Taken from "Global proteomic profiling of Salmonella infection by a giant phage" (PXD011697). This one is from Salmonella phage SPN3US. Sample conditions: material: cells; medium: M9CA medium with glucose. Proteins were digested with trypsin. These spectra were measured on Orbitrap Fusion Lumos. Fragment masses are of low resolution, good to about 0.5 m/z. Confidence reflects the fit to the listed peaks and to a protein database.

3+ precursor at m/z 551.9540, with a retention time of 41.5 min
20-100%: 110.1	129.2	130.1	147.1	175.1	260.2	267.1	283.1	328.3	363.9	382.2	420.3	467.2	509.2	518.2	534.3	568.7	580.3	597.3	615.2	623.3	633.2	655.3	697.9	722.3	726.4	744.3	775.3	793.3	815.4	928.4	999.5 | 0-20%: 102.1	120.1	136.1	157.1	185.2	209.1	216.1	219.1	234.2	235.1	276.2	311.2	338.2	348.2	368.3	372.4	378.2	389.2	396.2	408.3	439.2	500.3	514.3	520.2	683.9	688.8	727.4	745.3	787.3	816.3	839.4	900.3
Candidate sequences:
- EREVTEAIAHEELK	near certain
Modified residues: none | Formula: C70H116N20O26 | Error: +1.9 ppm | Intensity explained: 57% | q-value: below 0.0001 | Protein match: Uncharacterized protein (SPN3US_0038, G5DED1) | Precursor neutral mass: 1652.840 Da | Order taken from the database: R2-V4
Marked peaks: y1 147.1, y2 260.2, y3 389.2, y4 518.2, y5 655.3, y5^2 328.3, y6 726.4, y7 839.4, y7^2 420.3, y9^2 520.2, y13^3 509.2, b4 514.3, b5 615.2, b6 744.3, b7 815.4, b7^2 408.3, b8 928.4, b9 999.5, b10^2 568.7, b11^2 633.2, b12^2 697.9, y1-H2O 129.2, b5-H2O 597.3, b12-H2O^2 688.8, b9^2 or y4-H2O 500.3, H immonium 110.1, y6 13C 727.4, b6 13C 745.3, b7 13C 816.3